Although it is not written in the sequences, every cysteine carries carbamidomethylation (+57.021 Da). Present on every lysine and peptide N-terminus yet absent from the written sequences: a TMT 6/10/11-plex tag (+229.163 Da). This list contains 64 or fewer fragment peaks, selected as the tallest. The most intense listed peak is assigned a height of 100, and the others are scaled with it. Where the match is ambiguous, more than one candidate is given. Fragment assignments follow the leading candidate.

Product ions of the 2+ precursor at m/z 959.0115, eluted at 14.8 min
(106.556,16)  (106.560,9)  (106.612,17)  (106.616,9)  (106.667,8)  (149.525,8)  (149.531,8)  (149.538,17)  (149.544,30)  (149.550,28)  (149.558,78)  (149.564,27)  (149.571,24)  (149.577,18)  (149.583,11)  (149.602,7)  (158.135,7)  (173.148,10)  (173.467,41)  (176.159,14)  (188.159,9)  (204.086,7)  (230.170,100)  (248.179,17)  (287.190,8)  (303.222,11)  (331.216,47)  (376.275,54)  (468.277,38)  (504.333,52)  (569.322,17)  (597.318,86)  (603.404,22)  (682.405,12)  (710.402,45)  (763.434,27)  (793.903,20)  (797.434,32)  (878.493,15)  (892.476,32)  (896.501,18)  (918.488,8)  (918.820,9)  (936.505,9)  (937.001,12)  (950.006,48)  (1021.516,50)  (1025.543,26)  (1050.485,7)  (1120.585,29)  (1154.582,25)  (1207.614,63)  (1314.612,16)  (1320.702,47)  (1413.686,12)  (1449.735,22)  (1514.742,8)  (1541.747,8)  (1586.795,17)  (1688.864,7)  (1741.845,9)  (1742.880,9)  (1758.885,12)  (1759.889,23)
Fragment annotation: 376.275 (y1), 504.333 (y2), 603.404 (y3), 763.434 (y4), 892.476 (y5), 1021.516 (y6), 1120.585 (y7), 1207.614 (y8), 1320.702 (y9), 1449.735 (y10), 1586.795 (y11), 793.903 (y11(2+)), 331.216 (b1), 468.277 (b2), 597.318 (b3), 710.402 (b4), 797.434 (b5), 896.501 (b6), 1025.543 (b7), 1154.582 (b8), 1314.612 (b9), 1413.686 (b10), 1541.747 (b11), 878.493 (b6-H2O), 303.222 (a1), 569.322 (a3), 682.405 (a4), 950.006 (prec-H2O(2+)), 230.170 (tag ion)
First choice: THELSVEECVQK, probability 99%
Mods: only the fixed ones; Chemical formula: C76[13C]8H139N19[15N]2O27S; Calculated monoisotopic mass: 1916.0079 Da; Precursor error: +0.3 ppm; Share of listed intensity explained: 65%; Cleavages seen: 11 of 11; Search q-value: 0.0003; Species: Chaetomium thermophilum; Observed mass: 1916.008 Da; Order not shown by the fragments: none

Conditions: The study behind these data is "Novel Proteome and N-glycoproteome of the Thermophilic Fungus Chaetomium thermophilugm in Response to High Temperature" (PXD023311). In terms of species, the sample is from Thermochaetoides thermophila. Sample conditions: strain: CGMCC 3.17990; material: mycelium; medium: CCM medium; time: 3 days growth; temperature: 30, 50 and 55 °C mixed in one TMT set; fraction: 7. Peptides were generated by digestion with trypsin. These are HCD spectra acquired on Q Exactive Plus.